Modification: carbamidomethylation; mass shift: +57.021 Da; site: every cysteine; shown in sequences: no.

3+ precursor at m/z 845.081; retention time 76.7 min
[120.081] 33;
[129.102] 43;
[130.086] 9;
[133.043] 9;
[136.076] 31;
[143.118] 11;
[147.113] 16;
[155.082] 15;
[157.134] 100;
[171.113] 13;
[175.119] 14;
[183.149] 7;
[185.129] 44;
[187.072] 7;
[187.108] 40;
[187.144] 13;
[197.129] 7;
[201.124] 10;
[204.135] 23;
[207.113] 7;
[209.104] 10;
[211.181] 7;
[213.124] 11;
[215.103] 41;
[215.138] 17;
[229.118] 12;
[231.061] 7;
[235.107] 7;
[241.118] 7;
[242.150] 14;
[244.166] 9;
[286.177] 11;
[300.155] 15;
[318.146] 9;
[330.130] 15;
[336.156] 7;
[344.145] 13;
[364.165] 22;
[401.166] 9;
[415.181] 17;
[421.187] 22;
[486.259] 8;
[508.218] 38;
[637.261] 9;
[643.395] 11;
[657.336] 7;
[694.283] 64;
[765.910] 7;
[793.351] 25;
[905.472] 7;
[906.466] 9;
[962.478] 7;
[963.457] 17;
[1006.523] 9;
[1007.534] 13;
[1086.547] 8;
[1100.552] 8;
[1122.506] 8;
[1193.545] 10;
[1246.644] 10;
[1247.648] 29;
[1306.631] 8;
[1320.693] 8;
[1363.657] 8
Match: ALDDVSFTLHAGETLGLVGESGCGK (confident, 99%)
Modifications: only the fixed ones; Share of listed intensity explained: 73%; Backbone bonds with an ion: 15 of 24; Protein's organism: Treponema denticola; Measured neutral mass: 2532.221 Da; Stretches of unproven order: A1-L2, V5-L9, H10-A11, E13-L15, G16-L17
Peak assignments:
157.134	a2
694.283	y7
185.129	b2
129.102	y1-H2O
215.103	internal DV
187.108	y2-NH3
508.218	y5
120.081	F immonium
793.351	y8
204.135	y2
364.165	y3
421.187	y4
415.181	b4
215.138	internal TL
963.457	y10
147.113	y1
330.130	internal DDV
300.155	b3
171.113	internal LG
187.144	internal TL-CO
344.145	internal LDD
229.118	internal LD
143.118	internal LG-CO
201.124	internal LD-CO
209.104	internal HA
637.261	y6
133.043	C(cam) immonium
130.086	y1-NH3
318.146	internal SFT-H2O
1306.631	y13
1363.657	y14
231.061	internal DD
197.129	internal TL-H2O
187.072	internal GE
962.478	b9
207.113	internal SF-CO
235.107	internal SF
336.156	internal SFT

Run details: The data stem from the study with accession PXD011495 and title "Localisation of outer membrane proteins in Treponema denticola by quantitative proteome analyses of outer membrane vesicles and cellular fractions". The sample was sourced from Treponema denticola ATCC 35405. Proteolysis: trypsin. The spectra come from Q Exactive, and fragmentation was by HCD.